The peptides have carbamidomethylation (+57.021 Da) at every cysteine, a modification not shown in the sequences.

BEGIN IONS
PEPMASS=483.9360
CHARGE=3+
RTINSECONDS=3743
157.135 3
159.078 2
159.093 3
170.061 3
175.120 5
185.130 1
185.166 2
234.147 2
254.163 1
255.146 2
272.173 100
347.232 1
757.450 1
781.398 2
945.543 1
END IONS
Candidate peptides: no confident match
Measured neutral mass: 1448.786 Da

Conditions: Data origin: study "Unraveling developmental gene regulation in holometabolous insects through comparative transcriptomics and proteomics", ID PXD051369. The sample originates from Bombyx mori. Cryo-milled whole animals lysed in LDS/DTT, short NuPAGE gel run, in-gel trypsin digestion, C18 StageTips; 50 cm C18 nanoLC, Orbitrap Exploris 480, positive mode, top-20 DDA; MaxQuant LFQ. Recorded for this sample: material: whole animal; time: egg, freshly laid (white); stage: egg. Protease used: trypsin. Fragmentation by HCD; spectra measured on Orbitrap Exploris 480.